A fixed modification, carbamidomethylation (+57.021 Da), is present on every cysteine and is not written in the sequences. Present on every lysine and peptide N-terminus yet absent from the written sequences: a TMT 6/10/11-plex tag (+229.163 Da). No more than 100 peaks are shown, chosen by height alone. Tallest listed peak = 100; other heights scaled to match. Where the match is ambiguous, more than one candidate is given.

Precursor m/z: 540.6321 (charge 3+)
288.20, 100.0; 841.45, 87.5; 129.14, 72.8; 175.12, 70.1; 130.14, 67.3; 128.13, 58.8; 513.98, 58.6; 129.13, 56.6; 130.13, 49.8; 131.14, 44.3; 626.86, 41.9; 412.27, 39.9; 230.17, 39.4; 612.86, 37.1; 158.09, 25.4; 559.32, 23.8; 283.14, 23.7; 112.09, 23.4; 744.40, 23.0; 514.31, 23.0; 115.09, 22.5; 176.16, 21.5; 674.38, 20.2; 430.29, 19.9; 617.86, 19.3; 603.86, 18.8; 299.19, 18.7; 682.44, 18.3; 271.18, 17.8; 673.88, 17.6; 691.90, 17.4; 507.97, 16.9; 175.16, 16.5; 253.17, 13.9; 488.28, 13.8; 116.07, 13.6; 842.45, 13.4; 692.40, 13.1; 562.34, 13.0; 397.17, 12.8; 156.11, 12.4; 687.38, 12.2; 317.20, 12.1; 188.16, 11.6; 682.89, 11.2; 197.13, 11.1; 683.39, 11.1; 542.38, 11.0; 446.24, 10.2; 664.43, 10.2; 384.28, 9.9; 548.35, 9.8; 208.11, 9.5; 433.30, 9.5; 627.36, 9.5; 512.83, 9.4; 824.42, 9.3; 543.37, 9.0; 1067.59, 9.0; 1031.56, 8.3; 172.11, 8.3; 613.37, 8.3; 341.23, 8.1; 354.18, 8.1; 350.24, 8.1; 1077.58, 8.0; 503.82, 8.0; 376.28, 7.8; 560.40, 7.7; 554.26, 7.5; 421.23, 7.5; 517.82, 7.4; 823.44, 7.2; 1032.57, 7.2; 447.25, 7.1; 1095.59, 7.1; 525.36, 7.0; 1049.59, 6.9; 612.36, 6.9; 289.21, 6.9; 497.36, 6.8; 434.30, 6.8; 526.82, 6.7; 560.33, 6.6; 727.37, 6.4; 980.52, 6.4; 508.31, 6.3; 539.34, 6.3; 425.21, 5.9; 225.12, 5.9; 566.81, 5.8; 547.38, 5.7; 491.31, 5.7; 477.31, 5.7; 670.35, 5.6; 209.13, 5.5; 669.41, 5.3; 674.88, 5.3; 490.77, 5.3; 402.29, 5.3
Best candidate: S(ph)LLRPGQAAELR
Estimated confidence: near certain, 99%
Modified residues: phosphorylation on S1; Molecular formula: C64[13C]4H120N20[15N]O22P; Precursor mass error: -0.9 ppm; Explained intensity: 58%; Bonds covered: 9 of 11; Protein match: Dedicator of cytokinesis protein 10 (DOCK10, Q96BY6); Residues: 12-23; Precursor neutral mass: 1618.874 Da; Order taken from the database: L2-R4
Fragment matches:
m/z 112.09: immonium R-NH3
m/z 128.13: tag reporter
m/z 129.13: tag reporter
m/z 129.14: tag reporter
m/z 130.13: tag reporter
m/z 130.14: tag reporter
m/z 131.14: tag reporter
m/z 158.09: y1-NH3
m/z 175.12: y1
m/z 209.13: y3++
m/z 230.17: tag ion
m/z 271.18: y2-NH3
m/z 283.14: internal PGQ
m/z 288.20: y2
m/z 289.21: y2 M+1
m/z 341.23: b4-H3PO4++
m/z 354.18: internal PGQA
m/z 397.17: b1
m/z 412.27: b2-H3PO4
m/z 421.23: y8++
m/z 425.21: internal PGQAA
m/z 488.28: y4
m/z 490.77: y9-NH3++
m/z 507.97: parent-H3PO4+++
m/z 508.31: parent-H3PO4+++ M+1
m/z 517.82: b8-H3PO4++
m/z 525.36: b3-H3PO4
m/z 554.26: internal PGQAAE
m/z 559.32: y5
m/z 566.81: b8++
m/z 612.36: y11++
m/z 617.86: b10-H3PO4++
m/z 670.35: y6-NH3
m/z 687.38: y6
m/z 727.37: y7-NH3
m/z 744.40: y7
m/z 823.44: y8-H2O
m/z 824.42: y8-NH3
m/z 841.45: y8
m/z 842.45: y8 M+1
m/z 980.52: y9-NH3

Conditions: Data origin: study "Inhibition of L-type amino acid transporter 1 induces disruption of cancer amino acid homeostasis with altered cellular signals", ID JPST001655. Origin (species): Homo sapiens. Tryptic phosphopeptides enriched by Fe(III)-IMAC, TMT 10-plex labeled, mixed, high pH C18 fractionated; nano LC-MS/MS on Q Exactive, MS2-based TMT quantitation. Experimental condition: material: biliary tract cancer cells; strain: KKU-100; time: 30 min; extract: Fe(III)-IMAC phosphopeptide enrichment. The enzyme used for digestion was trypsin. Run on Q Exactive.